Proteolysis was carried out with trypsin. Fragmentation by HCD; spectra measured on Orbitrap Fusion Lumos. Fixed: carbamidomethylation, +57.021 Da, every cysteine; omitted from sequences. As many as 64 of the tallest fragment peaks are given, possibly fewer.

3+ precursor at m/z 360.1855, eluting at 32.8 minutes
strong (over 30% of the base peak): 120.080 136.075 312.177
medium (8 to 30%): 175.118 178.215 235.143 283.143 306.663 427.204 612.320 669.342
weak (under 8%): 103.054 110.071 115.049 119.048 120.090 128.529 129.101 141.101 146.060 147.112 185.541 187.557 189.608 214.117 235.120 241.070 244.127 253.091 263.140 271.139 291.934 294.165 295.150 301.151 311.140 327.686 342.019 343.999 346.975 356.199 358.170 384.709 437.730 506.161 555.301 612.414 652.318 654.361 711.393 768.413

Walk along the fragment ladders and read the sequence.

Since the precursor at m/z 360.1855 has charge 3+, its neutral mass is 1077.535 Da.

With water plus a proton (19.018) as the starting point, the y ladder from the C-terminus reads:
y1 175.118: +156.100 = R
y2 312.177: +137.059 = H
y3 427.204: +115.027 = D
y(n) 669.342: +242.138 = tentatively E + L/I, or K + N, order unknown
y(n) 768.413: +99.071 = V
Whole peptide (MH+) minus the last y ion: 310.13 = tentatively F + Y, order unknown

Together the steps give <gap 310.13>V<gap 242.138>DHR, with each open stretch written as its mass.

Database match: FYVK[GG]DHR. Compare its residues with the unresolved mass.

310.13 Da is FY, whose residues add up to 310.132.
242.138 Da is K[GG], whose residues add up to 242.138.
The peptide's calculated mass is 1077.536 Da.

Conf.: 99%
Fragment assignments: 110.071 is immonium H | 120.080 is immonium F | 136.075 is immonium Y | 175.118 is y1 | 235.143 is internal YV-CO | 253.091 is internal DH | 263.140 is internal YV | 283.143 is a2 | 294.165 is y2-H2O | 295.150 is y2-NH3 | 311.140 is b2 | 312.177 is y2 | 358.170 is internal K[GG]D | 384.709 is y5++ | 427.204 is y3 | 652.318 is y4-NH3 | 669.342 is y4 | 768.413 is y5